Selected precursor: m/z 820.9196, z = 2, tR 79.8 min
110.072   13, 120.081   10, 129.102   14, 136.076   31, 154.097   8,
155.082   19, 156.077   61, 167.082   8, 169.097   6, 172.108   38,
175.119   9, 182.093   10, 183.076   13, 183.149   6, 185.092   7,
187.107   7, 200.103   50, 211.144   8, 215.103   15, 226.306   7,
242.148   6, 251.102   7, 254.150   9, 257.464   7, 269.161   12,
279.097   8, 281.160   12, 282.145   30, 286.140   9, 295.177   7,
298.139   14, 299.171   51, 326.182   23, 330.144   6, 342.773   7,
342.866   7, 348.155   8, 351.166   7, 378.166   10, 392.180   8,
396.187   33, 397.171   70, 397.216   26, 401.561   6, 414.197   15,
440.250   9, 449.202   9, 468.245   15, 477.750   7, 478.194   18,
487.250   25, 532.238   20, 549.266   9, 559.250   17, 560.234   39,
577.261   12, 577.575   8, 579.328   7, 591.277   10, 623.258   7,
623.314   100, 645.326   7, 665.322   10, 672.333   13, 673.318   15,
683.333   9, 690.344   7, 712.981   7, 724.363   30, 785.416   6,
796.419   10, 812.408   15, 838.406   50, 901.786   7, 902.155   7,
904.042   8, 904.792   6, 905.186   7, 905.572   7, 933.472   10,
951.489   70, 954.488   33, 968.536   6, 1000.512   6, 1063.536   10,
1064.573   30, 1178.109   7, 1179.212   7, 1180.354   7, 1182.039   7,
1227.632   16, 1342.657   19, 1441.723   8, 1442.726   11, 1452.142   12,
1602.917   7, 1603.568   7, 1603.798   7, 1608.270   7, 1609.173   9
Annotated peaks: {"y6": 623.314, "b4-NH3": 397.171, "y9": 951.489, "y1": 156.077, "b3": 299.171, "b2": 200.103, "y8": 838.406, "b5-NH3": 560.234, "a2": 172.108, "b4-H2O": 396.187, "Imm-Y": 136.076, "y7": 724.363, "b3-NH3": 282.145, "y10": 1064.573, "y4": 397.216, "y3": 326.182, "y12": 1342.657, "b5-H2O": 559.250, "y11": 1227.632, "precursor-NH3++": 812.408, "VD internal": 215.103, "b4": 414.197, "b6-NH3": 673.318, "PEAGL internal": 468.245, "PEA internal": 298.139, "b2-NH3": 183.076, "Imm-H": 110.072, "b6-H2O": 672.333, "b3-H2O": 281.160, "y2": 269.161, "b5": 577.261, "y13 13C": 1442.726, "VDY internal": 378.166, "y9-H2O": 933.472, "b2-H2O": 182.093, "AVD internal": 286.140, "AVDY internal": 449.202, "a5": 549.266, "DYI internal": 392.180, "DY internal": 279.097, "y13": 1441.723, "VD-CO internal": 187.107, "b6": 690.344, "DY-CO internal": 251.102, "b7-H2O": 785.416, "AGL internal": 242.148, "b9-H2O": 1000.512}
Candidate: QAVDYIINTPEAGLH
Confidence in the match: 0.99
PTMs: none | Formula: C73H113N19O24 | Bond coverage: 12 of 14 | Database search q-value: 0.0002 | Protein's organism: Phaffia rhodozyma | Order not shown by the fragments: Q1-A2, P10-E11

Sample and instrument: Sample from Phaffia rhodozyma. Recorded for this sample: strain: CBS 6938; genotype: wild type; material: cells; time: 12 h culture; extract: K-ε-GG ubiquitin remnant peptide enrichment. Digestion: trypsin. Instrument used: Q Exactive HF-X. Fragmentation used: HCD.